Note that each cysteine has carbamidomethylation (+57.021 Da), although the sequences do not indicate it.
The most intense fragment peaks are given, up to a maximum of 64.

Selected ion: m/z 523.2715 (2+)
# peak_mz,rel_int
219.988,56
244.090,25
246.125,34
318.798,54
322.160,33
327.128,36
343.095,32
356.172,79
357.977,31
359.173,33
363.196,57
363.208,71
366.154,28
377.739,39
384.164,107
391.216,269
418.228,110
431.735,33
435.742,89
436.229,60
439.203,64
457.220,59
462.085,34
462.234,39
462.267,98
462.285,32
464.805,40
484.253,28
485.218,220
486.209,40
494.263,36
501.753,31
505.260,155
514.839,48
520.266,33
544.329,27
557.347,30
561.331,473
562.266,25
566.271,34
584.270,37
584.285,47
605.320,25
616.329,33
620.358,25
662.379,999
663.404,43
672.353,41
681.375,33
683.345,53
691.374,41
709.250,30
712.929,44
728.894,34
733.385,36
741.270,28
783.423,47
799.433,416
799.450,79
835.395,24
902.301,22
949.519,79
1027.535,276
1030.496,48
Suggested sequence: [Formyl]-FAHTVVTSR
Posterior probability: 80%
Lower-ranked matches: -
Measured neutral mass: 1044.528 Da
Explained peaks: y3 +TSR = 363.20, y4 +V = 462.27, y5 +V = 561.33, y6 +T = 662.38, y7 +H = 799.45, y8²⁺ +A = 435.74, b3 +[Formyl]-FAH = 384.16, b4 +T = 485.22, b5 +V = 584.29, b6 +V = 683.35, y7-H2O²⁺ = 391.22, b3-H2O = 366.15, b5-H2O = 566.27, a3 = 356.17, a4 = 457.22

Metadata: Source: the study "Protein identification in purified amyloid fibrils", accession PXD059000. The sample was obtained from Mus musculus. Sample details: health: AL amyloidosis; material: heart; extract: purified amyloid fibrils. The protease here was trypsin. Which instrument? timsTOF Pro 2.